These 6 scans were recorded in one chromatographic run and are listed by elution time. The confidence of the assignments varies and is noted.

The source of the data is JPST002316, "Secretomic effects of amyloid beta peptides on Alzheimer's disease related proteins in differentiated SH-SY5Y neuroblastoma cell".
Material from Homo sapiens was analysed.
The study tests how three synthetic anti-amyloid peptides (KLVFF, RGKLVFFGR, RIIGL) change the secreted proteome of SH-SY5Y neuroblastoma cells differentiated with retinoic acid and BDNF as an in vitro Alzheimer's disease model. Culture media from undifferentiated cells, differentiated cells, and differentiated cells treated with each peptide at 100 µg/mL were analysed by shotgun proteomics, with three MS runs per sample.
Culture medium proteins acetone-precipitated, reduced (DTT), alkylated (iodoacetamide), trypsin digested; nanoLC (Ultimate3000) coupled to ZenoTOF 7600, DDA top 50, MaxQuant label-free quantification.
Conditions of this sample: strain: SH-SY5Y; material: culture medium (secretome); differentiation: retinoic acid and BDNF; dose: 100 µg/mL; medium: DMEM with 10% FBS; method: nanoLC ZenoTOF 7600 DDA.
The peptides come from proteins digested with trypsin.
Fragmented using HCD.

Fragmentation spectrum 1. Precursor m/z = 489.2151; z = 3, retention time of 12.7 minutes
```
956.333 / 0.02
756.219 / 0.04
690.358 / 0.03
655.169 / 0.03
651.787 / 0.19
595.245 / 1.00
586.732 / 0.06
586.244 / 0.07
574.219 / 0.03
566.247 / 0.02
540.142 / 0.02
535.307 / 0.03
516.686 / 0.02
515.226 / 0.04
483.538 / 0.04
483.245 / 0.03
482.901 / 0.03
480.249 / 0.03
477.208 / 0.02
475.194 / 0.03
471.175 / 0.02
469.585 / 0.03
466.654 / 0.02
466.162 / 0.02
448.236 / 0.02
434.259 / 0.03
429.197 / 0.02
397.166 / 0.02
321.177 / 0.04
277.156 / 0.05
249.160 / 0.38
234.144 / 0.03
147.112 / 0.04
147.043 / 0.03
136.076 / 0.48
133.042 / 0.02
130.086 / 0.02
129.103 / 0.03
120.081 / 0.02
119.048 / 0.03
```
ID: YIC(+57.02)DNQDTISSK + a sodium ion in place of a proton (+21.982 Da) (site open) (0.90)
Protein: Albumin (ALB, P02769) | Species: Bos taurus
Matched peaks: y1-H2O (129.10); y1-NH3 (130.09); immonium C(cam) (133.04); immonium Y (136.08); y1 (147.11); y2 (234.14); a2 (249.16); b2 (277.16); y3 (321.18); y10^3+ (397.17); y4 (434.26); p-NH3^3+ (483.54); y9^2+ (515.23); y5 (535.31); y10-H2O^2+ (586.24); y10-NH3^2+ (586.73); y10^2+ (595.25); y11^2+ (651.79)

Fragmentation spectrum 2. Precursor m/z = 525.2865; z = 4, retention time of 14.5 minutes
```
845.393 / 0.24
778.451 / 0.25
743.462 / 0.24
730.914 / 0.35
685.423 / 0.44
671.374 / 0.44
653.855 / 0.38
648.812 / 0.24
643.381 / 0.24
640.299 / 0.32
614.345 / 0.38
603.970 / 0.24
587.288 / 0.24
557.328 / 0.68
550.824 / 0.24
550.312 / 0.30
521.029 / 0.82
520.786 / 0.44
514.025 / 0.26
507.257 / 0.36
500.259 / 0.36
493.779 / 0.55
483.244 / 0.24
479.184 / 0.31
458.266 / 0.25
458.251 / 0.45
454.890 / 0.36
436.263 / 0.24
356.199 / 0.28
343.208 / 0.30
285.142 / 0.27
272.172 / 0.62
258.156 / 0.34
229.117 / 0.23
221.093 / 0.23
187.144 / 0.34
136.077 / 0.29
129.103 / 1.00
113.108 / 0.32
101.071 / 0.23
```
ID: GYKH(+57.02)TLNQIDSVKVWPR (0.40); or GYK(+57.02)HTLNQIDSVKVWPR (0.25); or another sequence or form (0.35)
Matched peaks (best match): immonium Q (101.07); immonium Y (136.08); b2 (221.09); int. ID (229.12); y2 (272.17); y5^2+ (343.21); y7^2+ (436.26); y3 (458.25); y8^2+ (493.78); b8^2+ (500.26); p-H2O^4+ (520.79); p-NH3^4+ (521.03); y9^2+ (550.31); y4 (557.33); y10^2+ (614.35); b11-H2O^2+ (648.81); y11^2+ (671.37); y5 (685.42); y13^2+ (778.45)

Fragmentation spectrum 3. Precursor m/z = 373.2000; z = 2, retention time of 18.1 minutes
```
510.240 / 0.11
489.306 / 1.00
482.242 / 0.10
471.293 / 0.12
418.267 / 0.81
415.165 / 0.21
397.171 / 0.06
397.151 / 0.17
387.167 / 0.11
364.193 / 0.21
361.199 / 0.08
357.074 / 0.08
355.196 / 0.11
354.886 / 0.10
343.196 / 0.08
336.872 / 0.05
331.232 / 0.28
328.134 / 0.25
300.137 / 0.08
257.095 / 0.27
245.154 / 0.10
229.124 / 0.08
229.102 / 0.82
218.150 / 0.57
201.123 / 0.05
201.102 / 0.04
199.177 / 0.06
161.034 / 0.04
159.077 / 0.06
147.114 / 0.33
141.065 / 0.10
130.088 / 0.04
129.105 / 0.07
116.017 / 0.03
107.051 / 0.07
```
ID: C(+39.99)LASIAK (0.75); or another sequence or form (0.25)
Matched peaks: a1 (116.02); y1-NH3 (130.09); int. AS-H2O (141.07); y1 (147.11); int. AS (159.08); y2-NH3 (201.12); y2 (218.15); a2 (229.10); y5^2+ (245.15); b2 (257.10); a3 (300.14); b3 (328.13); y3 (331.23); int. ASIA (343.20); p-H2O^2+ (364.19); b4-H2O (397.15); b4 (415.17); y4 (418.27); y5-H2O (471.29); y5 (489.31); b5-H2O (510.24)

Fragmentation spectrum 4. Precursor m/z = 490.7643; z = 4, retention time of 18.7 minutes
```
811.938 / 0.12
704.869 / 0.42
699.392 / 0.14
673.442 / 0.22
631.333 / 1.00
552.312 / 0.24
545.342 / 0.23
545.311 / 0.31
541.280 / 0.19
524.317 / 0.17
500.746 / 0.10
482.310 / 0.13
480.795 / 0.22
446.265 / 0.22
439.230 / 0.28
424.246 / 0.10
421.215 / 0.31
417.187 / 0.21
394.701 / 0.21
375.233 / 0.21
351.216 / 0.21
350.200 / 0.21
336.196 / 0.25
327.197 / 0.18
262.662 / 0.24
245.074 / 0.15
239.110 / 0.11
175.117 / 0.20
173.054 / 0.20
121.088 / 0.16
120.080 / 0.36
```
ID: SLHTLFGDELC(+71.04)KVASLR (0.90)
Modifications: propionamide on C11 | Share of listed intensity explained: 72% | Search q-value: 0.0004 | Protein: Albumin (ALB, P02769) | Species: Bos taurus | Order not shown by the fragments: S1-H3, G7-D8, S15-L16
Matched peaks: immonium F (120.08); int. GD (173.05); y1 (175.12); b6^2+ (350.20); y3 (375.23); b4-H2O (421.22); y7^2+ (424.25); b4 (439.23); y4 (446.27); y8^2+ (480.80); b9^2+ (500.75); a5 (524.32); y9^2+ (545.31); y5 (545.34); b5 (552.31); y11^2+ (631.33); y6 (673.44); b6 (699.39); y12^2+ (704.87); y14^2+ (811.94)

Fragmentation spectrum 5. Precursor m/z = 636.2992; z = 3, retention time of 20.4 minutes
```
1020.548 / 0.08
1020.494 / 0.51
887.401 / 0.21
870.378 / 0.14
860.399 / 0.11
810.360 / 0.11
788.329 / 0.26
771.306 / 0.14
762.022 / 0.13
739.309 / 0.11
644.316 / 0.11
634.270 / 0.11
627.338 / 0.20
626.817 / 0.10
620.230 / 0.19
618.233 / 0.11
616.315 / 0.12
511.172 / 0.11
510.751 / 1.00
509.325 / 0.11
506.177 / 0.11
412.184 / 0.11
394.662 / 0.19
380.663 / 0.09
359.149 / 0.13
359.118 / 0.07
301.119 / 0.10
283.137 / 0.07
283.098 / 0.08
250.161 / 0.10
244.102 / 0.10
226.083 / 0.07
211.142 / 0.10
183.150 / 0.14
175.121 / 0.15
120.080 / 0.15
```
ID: DQDFNPAVPLAE(+14.02)NFC(+57.02)R (0.35); or another sequence or form (0.65)
Matched peaks: immonium F (120.08); y1 (175.12); b2-H2O (226.08); b3 (359.12); y8^2+ (510.75); b5 (620.23); y5 (739.31); b7-NH3 (771.31); b7 (788.33); y6 (810.36); b8-NH3 (870.38); b8 (887.40); y8 (1020.49)

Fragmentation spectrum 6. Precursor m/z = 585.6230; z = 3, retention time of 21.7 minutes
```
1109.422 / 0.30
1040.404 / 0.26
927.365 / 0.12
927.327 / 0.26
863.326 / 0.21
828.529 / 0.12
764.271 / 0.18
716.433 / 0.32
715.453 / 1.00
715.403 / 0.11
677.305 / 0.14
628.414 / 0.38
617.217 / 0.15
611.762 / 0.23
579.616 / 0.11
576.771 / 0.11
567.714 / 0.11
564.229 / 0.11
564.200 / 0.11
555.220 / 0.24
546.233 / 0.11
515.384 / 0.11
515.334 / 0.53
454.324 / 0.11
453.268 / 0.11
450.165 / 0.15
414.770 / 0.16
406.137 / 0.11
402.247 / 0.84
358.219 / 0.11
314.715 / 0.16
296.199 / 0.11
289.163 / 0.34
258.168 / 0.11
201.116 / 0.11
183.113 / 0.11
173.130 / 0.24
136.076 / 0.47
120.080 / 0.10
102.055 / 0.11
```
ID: M(+15.99)PC(+57.02)TED(+14.02)YLSLILNR (0.45); or M(+15.99)PC(+57.02)TE(+14.02)DYLSLILNR (0.40); or another sequence or form (0.15)
Protein: Albumin (ALB, P02769) | Species: Bos taurus
Matched peaks (best match): immonium E (102.06); immonium Y (136.08); y4^2+ (258.17); y2 (289.16); y5^2+ (314.72); y3 (402.25); y7^2+ (414.77); y4 (515.33); p-H2O^3+ (579.62); b5-H2O (617.22); y5 (628.41); y6 (715.45); b6 (764.27); y7 (828.53); b7-CH4SO (863.33); b7 (927.33); b8 (1040.40); b9-H2O (1109.42)